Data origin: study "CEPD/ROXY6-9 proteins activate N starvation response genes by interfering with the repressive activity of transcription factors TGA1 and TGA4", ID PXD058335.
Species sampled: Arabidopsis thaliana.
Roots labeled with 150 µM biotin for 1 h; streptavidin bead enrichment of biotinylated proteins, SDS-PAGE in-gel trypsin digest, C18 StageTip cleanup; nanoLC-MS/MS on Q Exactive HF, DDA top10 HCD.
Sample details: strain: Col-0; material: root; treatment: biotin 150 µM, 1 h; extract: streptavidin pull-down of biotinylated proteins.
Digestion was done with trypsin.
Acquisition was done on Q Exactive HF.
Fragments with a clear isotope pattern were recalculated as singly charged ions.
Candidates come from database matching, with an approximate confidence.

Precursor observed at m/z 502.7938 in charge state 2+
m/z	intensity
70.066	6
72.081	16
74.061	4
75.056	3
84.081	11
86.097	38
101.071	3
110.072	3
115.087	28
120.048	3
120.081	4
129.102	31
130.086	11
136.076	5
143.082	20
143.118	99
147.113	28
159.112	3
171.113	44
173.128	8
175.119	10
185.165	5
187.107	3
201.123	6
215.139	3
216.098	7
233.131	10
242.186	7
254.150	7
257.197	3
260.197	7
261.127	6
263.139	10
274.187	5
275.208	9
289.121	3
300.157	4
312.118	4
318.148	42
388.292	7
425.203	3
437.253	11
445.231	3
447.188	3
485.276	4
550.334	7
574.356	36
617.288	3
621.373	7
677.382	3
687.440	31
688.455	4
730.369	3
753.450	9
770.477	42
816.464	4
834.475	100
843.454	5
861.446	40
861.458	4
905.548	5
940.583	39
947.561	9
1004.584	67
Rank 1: GIM[Oxidation]LGELKK, probability 0.99
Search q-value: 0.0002
Measured neutral mass: 1003.573 Da
Fragment ions:
70.066	6	?
72.081	16	?
74.061	4	?
75.056	3	?
84.081	11	imm K-NH3
86.097	38	imm L/I
101.071	3	?
110.072	3	?
115.087	28	?
120.048	3	?
120.081	4	?
129.102	31	y(1)-H2O
130.086	11	y(1)-NH3
136.076	5	?
143.082	20	?
143.118	99	a(2)
147.113	28	y(1)
159.112	3	?
171.113	44	b(2)
173.128	8	?
175.119	10	?
185.165	5	?
187.107	3	?
201.123	6	?
215.139	3	?
216.098	7	?
233.131	10	int. IM[Oxidation]-CO
242.186	7	int. LK
254.150	7	b(3)-CH4SO
257.197	3	y(2)-H2O
260.197	7	?
261.127	6	int. IM[Oxidation]
263.139	10	?
274.187	5	?
275.208	9	y(2)
289.121	3	?
300.157	4	int. LGE
312.118	4	?
318.148	42	b(3)
388.292	7	y(3)
425.203	3	?
437.253	11	?
445.231	3	?
447.188	3	int. M[Oxidation]LGE
485.276	4	?
550.334	7	?
574.356	36	y(5)
617.288	3	?
621.373	7	?
677.382	3	?
687.440	31	y(6)
688.455	4	?
730.369	3	?
753.450	9	?
770.477	42	y(7)-CH4SO
816.464	4	y(7)-H2O
834.475	100	y(7)
843.454	5	?
861.446	40	?
861.458	4	?
905.548	5	?
940.583	39	?
947.561	9	y(8)
1004.584	67	prec